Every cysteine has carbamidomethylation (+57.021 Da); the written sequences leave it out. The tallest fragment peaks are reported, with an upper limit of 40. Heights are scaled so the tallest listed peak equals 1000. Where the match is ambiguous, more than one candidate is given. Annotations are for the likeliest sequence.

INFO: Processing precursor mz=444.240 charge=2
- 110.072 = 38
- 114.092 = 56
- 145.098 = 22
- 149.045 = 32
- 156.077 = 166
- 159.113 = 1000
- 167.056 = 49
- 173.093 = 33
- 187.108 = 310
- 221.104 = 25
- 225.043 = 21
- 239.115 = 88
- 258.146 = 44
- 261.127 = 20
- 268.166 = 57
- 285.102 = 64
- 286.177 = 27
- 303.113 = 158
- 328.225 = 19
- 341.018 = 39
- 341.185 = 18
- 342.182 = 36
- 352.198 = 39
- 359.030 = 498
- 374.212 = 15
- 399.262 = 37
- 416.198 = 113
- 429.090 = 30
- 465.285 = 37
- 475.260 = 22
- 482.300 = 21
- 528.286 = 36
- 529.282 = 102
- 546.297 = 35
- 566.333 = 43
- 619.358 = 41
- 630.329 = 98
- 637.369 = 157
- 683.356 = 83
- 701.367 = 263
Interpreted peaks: 156.077 = y1 | 303.113 = y2 | 416.198 = y3 | 529.282 = y4 | 630.329 = y5 | 701.367 = y6 | 187.108 = b2 | 258.146 = b3 | 239.115 = y2-CH4SO | 285.102 = y2-H2O | 352.198 = y3-CH4SO | 465.285 = y4-CH4SO | 566.333 = y5-CH4SO | 637.369 = y6-CH4SO | 683.356 = y6-H2O | 342.182 = y6-H2O++ | 341.185 = b4-H2O | 159.113 = a2 | 145.098 = int(AT-CO) | 173.093 = int(AT) | 261.127 = int(LM[+15.9949]) | 268.166 = int(ATL-H2O) | 286.177 = int(ATL) | 328.225 = int(TLL) | 374.212 = int(LLM[+15.9949]) | 399.262 = int(ATLL) | 475.260 = int(TLLM[+15.9949]) | 110.072 = imm H
First choice: SVATLLM[+15.9949]H [99%]
Molecular formula: C38H66N10O12S
Intensity explained: 78%
Protein match: 5'-AMP-activated protein kinase catalytic subunit alpha-2 (PRKAA2, P54646)
Neutral mass: 886.465 Da

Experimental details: The sample comes from Homo sapiens. Acquired with HCD fragmentation.